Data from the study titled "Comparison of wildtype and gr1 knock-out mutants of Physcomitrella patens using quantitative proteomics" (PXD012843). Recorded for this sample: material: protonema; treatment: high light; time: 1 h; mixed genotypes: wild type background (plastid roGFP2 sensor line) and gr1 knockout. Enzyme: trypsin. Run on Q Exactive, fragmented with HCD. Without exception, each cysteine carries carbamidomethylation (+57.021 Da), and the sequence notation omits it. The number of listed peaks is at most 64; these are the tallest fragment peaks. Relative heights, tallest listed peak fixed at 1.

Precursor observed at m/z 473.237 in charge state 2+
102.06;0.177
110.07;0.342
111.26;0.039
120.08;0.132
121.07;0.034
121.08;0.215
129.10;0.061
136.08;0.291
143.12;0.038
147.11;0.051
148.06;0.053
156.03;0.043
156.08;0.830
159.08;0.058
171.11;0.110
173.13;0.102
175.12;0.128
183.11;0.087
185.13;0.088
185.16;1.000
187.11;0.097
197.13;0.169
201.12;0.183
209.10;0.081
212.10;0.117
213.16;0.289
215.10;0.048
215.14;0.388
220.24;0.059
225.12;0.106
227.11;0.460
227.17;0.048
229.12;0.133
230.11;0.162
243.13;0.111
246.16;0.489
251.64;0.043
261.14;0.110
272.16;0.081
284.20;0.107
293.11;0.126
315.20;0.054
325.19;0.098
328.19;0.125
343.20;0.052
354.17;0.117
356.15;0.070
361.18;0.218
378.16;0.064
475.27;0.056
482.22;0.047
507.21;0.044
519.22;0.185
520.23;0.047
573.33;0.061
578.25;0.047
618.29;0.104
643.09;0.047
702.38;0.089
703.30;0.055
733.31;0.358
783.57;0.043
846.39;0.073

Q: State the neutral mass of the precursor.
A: 944.459 Da [(m/z − 1.00728) × 2].

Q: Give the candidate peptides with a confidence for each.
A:
#1 VLDVYEAH (99%)

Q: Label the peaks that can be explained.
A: [(102.06, "imm E"), (110.07, "imm H"), (136.08, "imm Y"), (156.08, "y1"), (185.16, "a2"), (187.11, "DV-CO internal"), (201.12, "LD-CO internal"), (209.10, "y2-H2O"), (213.16, "b2"), (215.10, "DV internal"), (227.11, "y2"), (229.12, "LD internal"), (293.11, "YE internal"), (328.19, "b3"), (356.15, "y3"), (378.16, "DVY internal"), (519.22, "y4"), (618.29, "y5"), (733.31, "y6"), (846.39, "y7")]

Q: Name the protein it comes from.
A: glutathione transferase (PHYPA_005226, A0A2K1KWT4), residues 197 to 204; the same sequence is also encoded elsewhere (other genes: 5).